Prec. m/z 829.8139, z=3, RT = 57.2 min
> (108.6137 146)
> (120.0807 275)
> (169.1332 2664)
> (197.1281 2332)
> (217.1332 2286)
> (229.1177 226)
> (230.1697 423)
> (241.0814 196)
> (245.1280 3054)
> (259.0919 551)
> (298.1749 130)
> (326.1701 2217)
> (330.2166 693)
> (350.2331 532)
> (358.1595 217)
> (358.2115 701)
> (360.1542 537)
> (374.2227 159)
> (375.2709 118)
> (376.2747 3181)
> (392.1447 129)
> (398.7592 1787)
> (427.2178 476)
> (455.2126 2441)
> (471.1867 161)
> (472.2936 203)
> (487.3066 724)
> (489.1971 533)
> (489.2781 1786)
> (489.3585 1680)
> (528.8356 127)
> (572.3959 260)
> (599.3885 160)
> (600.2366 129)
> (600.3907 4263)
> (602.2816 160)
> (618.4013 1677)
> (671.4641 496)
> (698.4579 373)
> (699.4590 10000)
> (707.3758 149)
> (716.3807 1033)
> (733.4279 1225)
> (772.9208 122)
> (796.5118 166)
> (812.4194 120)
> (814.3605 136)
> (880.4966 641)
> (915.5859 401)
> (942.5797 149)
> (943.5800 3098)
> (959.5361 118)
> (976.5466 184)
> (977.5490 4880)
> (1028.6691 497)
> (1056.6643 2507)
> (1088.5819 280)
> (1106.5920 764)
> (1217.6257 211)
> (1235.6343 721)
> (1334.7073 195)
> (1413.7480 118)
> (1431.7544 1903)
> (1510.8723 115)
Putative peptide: [TMT6plex]-GSLLVPFIPVEEPFDEIK[TMT6plex]
Probability: 0.99
Modified residues: a TMT 6/10/11-plex tag on the N-terminus and a TMT 6/10/11-plex tag on K18
Mass error: +4.8 ppm
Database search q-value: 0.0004
Source protein: Dissimilatory-type sulfite reductase subunit alpha (dsrA, A0A6P1ZMT0)
Location: 342-359
Neutral mass: 2486.420 Da
Order not fixed by the main ion series: G1-S2
Labelled peaks: 120.0807: immonium F, 169.1332: int. VP-CO, 197.1281: int. VP, 217.1332: int. PF-CO, 229.1177: int. VE, 230.1697: whole tag, 241.0814: int. EE-H2O, 245.1280: int. PF, 259.0919: int. EE, 326.1701: int. PVE, 358.1595: int. VEE, 358.2115: y(4)-H2O^2, 360.1542: int. PFD, 374.2227: b(2), 376.2747: y(1), 392.1447: int. FDE, 455.2126: int. PVEE, 487.3066: b(3), 489.1971: int. EPFD, 489.2781: y(6)^2, 489.3585: y(2), 572.3959: a(4), 600.3907: b(4), 602.2816: int. PFDEI, 618.4013: y(3), 671.4641: a(5), 699.4590: b(5), 707.3758: y(10)-H2O^2, 716.3807: y(10)^2, 733.4279: y(4), 772.9208: y(11)^2, 796.5118: b(6), 880.4966: y(5), 915.5859: a(7), 943.5800: b(7), 959.5361: y(6)-H2O, 977.5490: y(6), 1028.6691: a(8), 1056.6643: b(8), 1088.5819: y(7)-H2O, 1106.5920: y(7), 1217.6257: y(8)-H2O, 1235.6343: y(8), 1334.7073: y(9), 1413.7480: y(10)-H2O, 1431.7544: y(10), 1510.8723: b(12)

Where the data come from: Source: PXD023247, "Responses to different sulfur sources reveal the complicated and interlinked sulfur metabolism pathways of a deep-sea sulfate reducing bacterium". Biological source: Oceanidesulfovibrio marinus. Experimental condition: run type: fraction series; strain: CS1; material: cells. The digesting enzyme was trypsin. The mass spectrometer used was Q Exactive Plus, with HCD as the fragmentation method.